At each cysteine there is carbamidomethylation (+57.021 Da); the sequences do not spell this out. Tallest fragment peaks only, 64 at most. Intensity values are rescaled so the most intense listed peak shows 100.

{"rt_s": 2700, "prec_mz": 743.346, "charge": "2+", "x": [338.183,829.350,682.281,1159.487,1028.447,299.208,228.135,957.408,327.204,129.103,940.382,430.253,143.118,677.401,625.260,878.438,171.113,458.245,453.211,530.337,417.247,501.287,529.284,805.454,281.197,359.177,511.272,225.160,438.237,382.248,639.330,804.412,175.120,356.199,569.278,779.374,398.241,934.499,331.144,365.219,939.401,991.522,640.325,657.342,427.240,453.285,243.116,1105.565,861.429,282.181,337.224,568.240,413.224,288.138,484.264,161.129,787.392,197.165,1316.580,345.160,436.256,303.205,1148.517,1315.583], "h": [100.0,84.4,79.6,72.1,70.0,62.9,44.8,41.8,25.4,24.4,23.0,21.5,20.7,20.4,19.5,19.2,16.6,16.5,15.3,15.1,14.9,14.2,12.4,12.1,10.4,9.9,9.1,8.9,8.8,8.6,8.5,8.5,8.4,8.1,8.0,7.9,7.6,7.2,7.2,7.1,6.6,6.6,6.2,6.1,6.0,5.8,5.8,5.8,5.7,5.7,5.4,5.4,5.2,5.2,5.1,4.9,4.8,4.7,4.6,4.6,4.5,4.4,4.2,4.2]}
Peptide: GLGVMAQFGGDDYR (near certain)
Calculated mass: 1484.6718 Da
Intensity explained: 75%
Bond coverage: 12 of 13
Residues the ladder does not order: G1-L2
Fragment assignments:
m/z 143.118: a2
m/z 171.113: b2
m/z 175.120: y1
m/z 228.135: b3
m/z 288.138: internal-GVM
m/z 299.208: a4
m/z 327.204: b4
m/z 331.144: internal-MAQ
m/z 338.183: y2
m/z 359.177: internal-GVMA
m/z 430.253: a5
m/z 453.211: y3
m/z 458.245: b5
m/z 501.287: a6
m/z 511.272: b6-H2O
m/z 529.284: b6
m/z 568.240: y4
m/z 625.260: y5
m/z 639.330: b7-H2O
m/z 657.342: b7
m/z 682.281: y6
m/z 804.412: b8
m/z 829.350: y7
m/z 861.429: b9
m/z 939.401: y8-H2O
m/z 940.382: y8-NH3
m/z 957.408: y8
m/z 1028.447: y9
m/z 1148.517: b12
m/z 1159.487: y10
m/z 1315.583: y12
m/z 1316.580: y12 M+1

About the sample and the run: Organism: Homo sapiens. For these spectra the fragmentation method was HCD.